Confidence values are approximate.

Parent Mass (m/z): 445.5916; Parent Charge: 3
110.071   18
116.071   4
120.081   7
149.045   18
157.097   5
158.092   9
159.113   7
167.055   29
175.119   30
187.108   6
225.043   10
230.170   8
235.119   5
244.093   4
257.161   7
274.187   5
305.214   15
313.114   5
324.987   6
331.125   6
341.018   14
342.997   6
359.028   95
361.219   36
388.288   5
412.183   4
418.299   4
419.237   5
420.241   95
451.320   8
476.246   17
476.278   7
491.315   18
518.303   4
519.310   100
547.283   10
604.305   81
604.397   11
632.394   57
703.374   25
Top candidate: (+304.21)-DVLVGADSVR - 99%
Modifications: a TMTpro tag on the N-terminus | Chemical formula: C51[13C]7H100N14[15N]2O19 | Theoretical neutral mass: 1333.7526 Da | Intensity explained: 67% | Bond coverage: 9 of 9 | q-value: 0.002 | Source protein: Synaptogyrin-2 (SYNGR2, O43760) | Protein positions: 137-146 | Taxon: Homo sapiens | Neutral mass: 1333.753 Da
Assigned peaks:
175.119 → y1
274.187 → y2
361.219 → y3
476.246 → y4
547.283 → y5
604.305 → y6
703.374 → y7
420.241 → b1
519.310 → b2
632.394 → b3
158.092 → y1-NH3
257.161 → y2-NH3
491.315 → a2
604.397 → a3
157.097 → internal VG
159.113 → internal SV-CO
187.108 → internal SV
244.093 → internal GAD
331.125 → internal GADS
305.214 → tag ion

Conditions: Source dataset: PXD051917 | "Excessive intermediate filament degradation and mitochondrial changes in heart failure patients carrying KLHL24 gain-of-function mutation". The sample was obtained from Homo sapiens. The proteins were cleaved with trypsin. Instrument used: Orbitrap Exploris 480. Fragmentation used: HCD.